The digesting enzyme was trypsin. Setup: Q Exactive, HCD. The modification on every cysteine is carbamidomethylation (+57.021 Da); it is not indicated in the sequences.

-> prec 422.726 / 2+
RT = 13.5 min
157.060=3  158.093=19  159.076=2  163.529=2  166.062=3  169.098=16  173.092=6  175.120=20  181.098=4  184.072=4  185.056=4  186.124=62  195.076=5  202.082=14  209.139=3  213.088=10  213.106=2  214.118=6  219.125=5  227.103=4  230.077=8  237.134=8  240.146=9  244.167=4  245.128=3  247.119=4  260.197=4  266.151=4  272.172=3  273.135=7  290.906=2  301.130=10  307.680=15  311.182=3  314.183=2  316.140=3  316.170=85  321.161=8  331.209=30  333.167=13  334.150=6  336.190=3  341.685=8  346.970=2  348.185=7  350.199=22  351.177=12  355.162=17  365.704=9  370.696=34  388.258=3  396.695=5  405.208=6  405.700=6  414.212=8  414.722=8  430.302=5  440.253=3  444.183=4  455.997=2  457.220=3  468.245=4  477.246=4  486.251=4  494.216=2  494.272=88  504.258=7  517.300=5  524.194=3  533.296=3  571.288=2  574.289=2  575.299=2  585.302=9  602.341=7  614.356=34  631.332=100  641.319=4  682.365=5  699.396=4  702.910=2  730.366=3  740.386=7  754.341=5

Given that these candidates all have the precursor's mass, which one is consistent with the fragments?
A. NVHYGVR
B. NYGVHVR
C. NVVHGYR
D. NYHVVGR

A: NVHYGVR. Matched ions (b and y): 8 for A, 2 for B, 5 for C and 3 for D.

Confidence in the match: confident, 99%
Interpreted peaks: 158.093 = y(1)-NH3, 175.120 = y(1), 186.124 = a(2), 209.139 = VH-CO internal, 214.118 = b(2), 237.134 = VH internal, 273.135 = HY-CO internal, 301.130 = HY internal, 314.183 = y(3)-NH3, 316.170 = y(5) 2+, 331.209 = y(3), 333.167 = b(3)-H2O, 334.150 = b(3)-NH3, 351.177 = b(3), 365.704 = y(6) 2+, 414.212 = precursor-NH3 2+, 457.220 = VHYG internal, 477.246 = y(4)-NH3, 494.272 = y(4), 631.332 = y(5)